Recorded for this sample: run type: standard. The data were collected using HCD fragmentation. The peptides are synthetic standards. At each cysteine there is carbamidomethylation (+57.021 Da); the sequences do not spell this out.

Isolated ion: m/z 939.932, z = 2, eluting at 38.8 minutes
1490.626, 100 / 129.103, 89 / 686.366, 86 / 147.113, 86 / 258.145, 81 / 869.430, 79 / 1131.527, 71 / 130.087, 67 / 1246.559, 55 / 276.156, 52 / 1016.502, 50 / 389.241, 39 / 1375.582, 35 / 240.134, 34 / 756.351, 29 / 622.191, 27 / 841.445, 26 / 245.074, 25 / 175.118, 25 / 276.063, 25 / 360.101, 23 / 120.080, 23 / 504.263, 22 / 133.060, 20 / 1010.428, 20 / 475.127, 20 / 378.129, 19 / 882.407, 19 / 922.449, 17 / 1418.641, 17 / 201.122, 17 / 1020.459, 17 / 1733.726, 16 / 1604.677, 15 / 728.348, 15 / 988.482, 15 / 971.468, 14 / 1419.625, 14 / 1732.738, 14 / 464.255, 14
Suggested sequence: DCPRNLIFDDEDLEK [high]
Modified residues: only the fixed ones
Formula: C79H123N21O30S
Explained intensity: 69%
Backbone bonds with an ion: 11 of 14
Neutral mass: 1877.849 Da
Order not shown by the fragments: P3-L6
Peak assignments: 147.113 is y1, 276.156 is y2, 389.241 is y3, 504.263 is y4, 1010.428 is y8, 882.407 is y14^2+, 276.063 is b2, 756.351 is b6, 869.430 is b7, 1016.502 is b8, 1131.527 is b9, 1246.559 is b10, 1375.582 is b11, 1490.626 is b12, 1732.738 is b14, 129.103 is y1-H2O, 130.087 is y1-NH3, 258.145 is y2-H2O, 728.348 is a6, 378.129 is internal-FDD, 120.080 is immonium F